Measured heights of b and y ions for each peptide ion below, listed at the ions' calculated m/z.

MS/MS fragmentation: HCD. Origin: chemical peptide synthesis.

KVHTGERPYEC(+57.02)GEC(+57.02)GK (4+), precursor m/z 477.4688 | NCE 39
[147.113,39][y1] [183.118,3][b3 2+] [204.134,73][y2] [355.633,4][y6 2+]
[364.165,100][y3] [365.230,13][b3] [472.223,3][b12 3+] [493.208,22][y4]
[534.783,8][b9 2+] [550.229,58][y5] [599.304,15][b10 2+] [628.263,4][y10 2+]
[710.260,26][y6] [721.295,8][y12 2+] [771.819,10][y13 2+] [839.302,4][y7]

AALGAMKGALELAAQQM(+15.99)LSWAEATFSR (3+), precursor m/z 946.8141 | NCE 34
[143.081,10][b2] [175.119,52][y1] [256.166,7][b3] [262.151,20][y2]
[313.187,14][b4] [384.224,13][b5] [409.219,30][y3] [507.276,15][b11 2+]
[510.267,34][y4] [515.265,19][b6] [563.818,15][b12 2+] [581.304,46][y5]
[599.337,18][b13 2+] [643.360,13][b7] [710.347,44][y6] [771.418,23][b9]
[781.384,77][y7] [836.431,13][b17 2+] [884.502,18][b10] [967.463,70][y8]
[1013.545,58][b11] [1029.529,9][b20 2+] [1054.495,100][y9] [1126.629,20][b12]
[1167.579,50][y10] [1197.666,19][b13] [1268.703,21][b14] [1314.615,16][y11]
[1442.673,14][y12]

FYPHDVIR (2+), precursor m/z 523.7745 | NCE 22
[175.119,1][y1] [311.139,14][b2] [320.182,2][y5 2+] [368.709,100][y6 2+]
[387.271,1][y3] [450.240,5][y7 2+] [502.298,2][y4] [639.357,3][y5]
[736.410,44][y6] [872.430,1][b7]

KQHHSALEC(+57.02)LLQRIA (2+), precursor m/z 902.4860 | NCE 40
[203.139,5][y2] [257.161,14][b2] [359.240,18][y3] [394.220,34][b3]
[487.299,14][y4] [531.279,15][b4] [600.383,14][y5] [705.880,14][y12 2+]
[713.467,14][y6] [873.497,48][y7] [1002.540,20][y8] [1115.624,29][y9]
[1186.661,48][y10] [1273.693,100][y11] [1410.752,38][y12]

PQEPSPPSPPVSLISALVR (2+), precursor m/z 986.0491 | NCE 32
[175.119,8][y1] [226.119,44][b2] [355.161,61][b3] [452.214,7][b4]
[539.246,17][b5] [545.341,6][y5] [576.361,18][y11 2+] [636.299,8][b6]
[658.425,5][y6] [716.930,100][y14 2+] [820.384,10][b8] [858.541,6][y8]
[1054.662,4][y10] [1151.715,39][y11] [1238.747,7][y12] [1335.799,22][y13]
[1432.852,40][y14] [1519.884,6][y15] [1616.937,33][y16]

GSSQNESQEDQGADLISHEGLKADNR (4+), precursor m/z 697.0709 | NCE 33
[145.061,13][b2] [175.119,16][y1] [289.162,57][y2] [360.151,8][b4]
[404.189,7][y3] [413.886,4][y11 3+] [474.194,6][b5] [475.226,13][y4]
[513.602,5][y14 3+] [520.268,11][y9 2+] [563.784,52][y10 2+] [603.237,13][b6]
[603.321,8][y5] [620.326,44][y11 2+] [676.868,34][y12 2+] [734.381,63][y13 2+]
[769.900,28][y14 2+] [773.426,17][y7] [798.410,100][y15 2+] [818.328,6][b8]
[862.440,24][y16 2+] [902.469,16][y8] [919.953,29][y17 2+] [984.474,25][y18 2+]
[1039.528,11][y9] [1092.020,8][y20 2+] [1126.560,17][y10]

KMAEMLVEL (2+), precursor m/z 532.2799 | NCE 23
[132.102,48][y1] [261.145,23][y2] [352.677,4][b6 2+] [360.213,6][y3]
[402.211,10][b7 2+] [460.222,3][b4] [591.263,10][b5] [704.347,47][b6]
[803.415,100][b7] [804.417,33][y7] [932.458,74][b8]

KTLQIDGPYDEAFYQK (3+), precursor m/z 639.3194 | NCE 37
[147.113,40][y1] [230.150,13][b2] [236.150,4][b4 2+] [275.171,56][y2]
[293.155,2][y4 2+] [343.234,15][b3] [350.205,3][b6 2+] [378.716,3][b7 2+]
[427.243,3][b8 2+] [438.235,100][y3] [471.293,37][b4] [566.288,1][b10 2+]
[580.767,6][y9 2+] [584.377,39][b5] [585.303,62][y4] [656.340,59][y5]
[699.404,24][b6] [756.425,95][b7] [785.383,31][y6] [853.478,2][b8]
[900.410,47][y7] [1016.541,7][b9] [1063.473,18][y8] [1131.568,13][b10]
[1160.526,3][y9] [1217.547,3][y10] [1260.611,1][b11] [1331.648,2][b12]

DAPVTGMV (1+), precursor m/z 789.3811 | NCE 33
[118.086,1][y1] [187.071,11][b2] [249.127,37][y2] [284.124,100][b3]
[306.148,6][y3] [383.193,21][b4] [407.196,26][y4] [484.240,10][b5]
[506.264,2][y5] [541.262,18][b6] [603.317,50][y6] [672.302,5][b7]

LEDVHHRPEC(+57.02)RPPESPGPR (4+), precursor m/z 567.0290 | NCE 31
[175.119,4][y1] [243.134,15][b2] [358.161,10][b3] [418.717,3][y8 2+]
[426.246,3][y4] [444.228,4][b7 2+] [512.256,10][y13 3+] [513.278,5][y5]
[557.943,30][y14 3+] [576.783,8][y10 2+] [594.288,5][b5] [603.629,31][y15 3+]
[636.652,26][y16 3+] [665.315,4][b17 3+] [674.994,100][y17 3+] [689.830,10][y12 2+]
[718.008,68][y18 3+] [731.347,2][b6] [836.426,3][y8]

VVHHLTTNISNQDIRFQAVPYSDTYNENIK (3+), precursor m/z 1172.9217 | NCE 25
[336.203,92][b3] [473.262,39][b4] [586.346,39][b5] [881.436,46][y7]
[996.463,15][y8] [1002.524,25][b17 2+] [1015.568,20][b9] [1029.518,83][y17 2+]
[1038.043,30][b18 2+] [1087.577,100][b19 2+] [1318.664,22][b23 2+] [1343.611,56][y11]
[1415.686,24][y24 2+] [1459.729,34][b13] [1466.210,40][y25 2+] [1522.752,40][y26 2+]
[1591.281,46][y27 2+]

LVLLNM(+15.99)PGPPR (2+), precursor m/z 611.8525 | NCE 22
[175.119,1][y1] [213.160,39][b2] [272.172,1][y2] [326.244,31][b3]
[335.671,1][y6 2+] [369.224,17][y3] [392.692,4][y7 2+] [426.246,2][y4]
[439.328,10][b4] [449.234,6][y8 2+] [505.776,100][y9 2+] [523.299,57][y5]
[553.371,4][b5] [555.310,7][y10 2+] [670.334,12][y6] [700.406,17][b6]
[784.377,39][y7] [797.459,1][b7] [854.480,7][b8] [897.461,26][y8]
[951.533,1][b9] [1010.545,30][y9] [1048.586,1][b10] [1109.614,1][y10]

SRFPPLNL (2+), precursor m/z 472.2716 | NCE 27
[132.102,22][y1] [244.140,8][b2] [244.634,32][b4 2+] [246.145,36][y2]
[293.161,33][b5 2+] [349.703,10][b6 2+] [391.209,27][b3] [406.724,9][b7 2+]
[456.282,4][y4] [488.262,13][b4] [553.334,5][y5] [585.314,2][b5]
[698.398,100][b6] [812.441,48][b7]